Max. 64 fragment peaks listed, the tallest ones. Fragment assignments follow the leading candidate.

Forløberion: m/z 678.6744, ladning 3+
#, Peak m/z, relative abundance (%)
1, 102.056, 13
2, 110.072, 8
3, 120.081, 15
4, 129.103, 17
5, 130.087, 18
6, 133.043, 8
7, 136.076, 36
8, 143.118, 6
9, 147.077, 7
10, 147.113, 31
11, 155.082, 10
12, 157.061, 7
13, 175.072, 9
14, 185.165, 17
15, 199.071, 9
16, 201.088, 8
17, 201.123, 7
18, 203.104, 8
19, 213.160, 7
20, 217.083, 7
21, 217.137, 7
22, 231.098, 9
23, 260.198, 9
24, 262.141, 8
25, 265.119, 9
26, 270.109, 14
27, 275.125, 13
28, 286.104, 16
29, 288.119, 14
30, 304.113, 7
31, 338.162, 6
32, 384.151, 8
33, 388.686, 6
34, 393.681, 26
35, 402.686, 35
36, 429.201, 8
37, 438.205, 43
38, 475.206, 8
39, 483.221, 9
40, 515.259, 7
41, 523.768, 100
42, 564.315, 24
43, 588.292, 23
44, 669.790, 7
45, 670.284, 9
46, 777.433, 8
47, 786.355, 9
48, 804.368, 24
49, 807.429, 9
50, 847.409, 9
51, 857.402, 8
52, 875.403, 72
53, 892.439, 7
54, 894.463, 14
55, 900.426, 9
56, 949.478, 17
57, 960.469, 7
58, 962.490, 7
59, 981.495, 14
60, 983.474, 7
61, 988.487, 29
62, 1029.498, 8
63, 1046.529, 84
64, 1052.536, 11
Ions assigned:
m/z 147.11: y1 +K
m/z 564.32: y5
m/z 777.43: y7 +NV
m/z 949.48: y9 +GD
m/z 1046.53: y10 +P
m/z 523.77: y10(2+)
m/z 275.13: b2 +HH
m/z 475.21: b4 +EA
m/z 588.29: b5 +L
m/z 338.16: b6(2+) +S
m/z 804.37: b7 +E
m/z 402.69: b7(2+)
m/z 875.40: b8 +A
m/z 438.21: b8(2+)
m/z 988.49: b9 +L
m/z 129.10: y1-H2O
m/z 130.09: y1-NH3
m/z 1029.50: y10-NH3
m/z 515.26: y10-NH3(2+)
m/z 786.36: b7-H2O
m/z 393.68: b7-H2O(2+)
m/z 429.20: b8-H2O(2+)
m/z 847.41: a8
m/z 155.08: int(PG)
m/z 199.07: int(SE-H2O)
m/z 201.09: int(EA)
m/z 201.12: int(LS)
m/z 217.08: int(SE)
m/z 270.11: int(PGD)
m/z 288.12: int(SEA)
m/z 384.15: int(PGDN)
m/z 483.22: int(PGDNV)
m/z 102.06: imm E
m/z 110.07: imm H
m/z 120.08: imm F
Putative IDs:
- HHEALSEALPGDNVGFNVK, probability 99%
Modifications: none | Molecular formula: C89H136N26O29 | Theoretical neutral mass: 2032.9967 Da | Precursor mass error: +2.3 ppm | Explained intensity: 72% | Bonds covered: 11 of 18

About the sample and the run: Species of origin: Homo sapiens. Sample conditions: material: colorectal tissue, microdissected cells (FFPE); clinical group: cancer. Fragmentation method: HCD.